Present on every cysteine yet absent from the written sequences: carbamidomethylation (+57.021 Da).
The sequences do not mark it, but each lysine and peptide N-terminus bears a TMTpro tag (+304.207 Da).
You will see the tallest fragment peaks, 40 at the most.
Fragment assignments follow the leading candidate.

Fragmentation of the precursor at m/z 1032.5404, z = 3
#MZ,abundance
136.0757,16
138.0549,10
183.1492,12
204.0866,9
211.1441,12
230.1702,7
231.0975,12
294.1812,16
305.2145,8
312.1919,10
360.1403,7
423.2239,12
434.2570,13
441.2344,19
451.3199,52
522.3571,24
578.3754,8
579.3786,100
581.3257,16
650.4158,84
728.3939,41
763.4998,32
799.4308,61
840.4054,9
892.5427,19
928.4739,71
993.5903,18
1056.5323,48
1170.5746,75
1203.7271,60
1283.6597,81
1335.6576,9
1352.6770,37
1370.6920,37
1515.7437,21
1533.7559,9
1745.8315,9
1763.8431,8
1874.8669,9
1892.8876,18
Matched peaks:
y1+: 451.3199
y2+: 522.3571
y3+: 579.3786
y4+: 650.4158
y5+: 763.4998
y6+: 892.5427
y7+: 993.5903
y9+: 1203.7271
b1+: 434.2570
b2+: 581.3257
b3+: 728.3939
b4+: 799.4308
b5+: 928.4739
b6+: 1056.5323
b7+: 1170.5746
b8+: 1283.6597
b9+: 1370.6920
b10+: 1533.7559
b12+: 1763.8431
b13+: 1892.8876
b9-H2O+: 1352.6770
b10-H2O+: 1515.7437
b12-H2O+: 1745.8315
b13-H2O+: 1874.8669
internal-PL-CO: 183.1492
internal-PL: 211.1441
internal-TE: 231.0975
internal-PLT-H2O: 294.1812
internal-PLT: 312.1919
internal-TEE: 360.1403
internal-EPLT: 441.2344
imm(Y): 136.0757
tag ion: 305.2145
Candidate: EFFAEQNLSYTEEPLTEIAGAK
Conf.: confident, 99%
Modifications: only the fixed ones
Elemental formula: C128[13C]14H217N27[15N]4O45
Monoisotopic mass: 3094.5996 Da
Share of listed intensity explained: 94%
Cleavages seen: 19 of 21
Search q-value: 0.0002
Observed mass: 3094.599 Da
Stretches of unproven order: T11-E12, P14-L15

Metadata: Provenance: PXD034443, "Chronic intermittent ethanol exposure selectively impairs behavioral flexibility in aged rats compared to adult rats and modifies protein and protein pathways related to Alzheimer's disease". The analysed material came from Rattus norvegicus. Experimental condition: material: hippocampus; time: aged (70 weeks old at start); tmt mix: ethanol gavage and water gavage rats; fraction: 20. Proteolytic enzyme: trypsin. Data acquired on Q Exactive HF.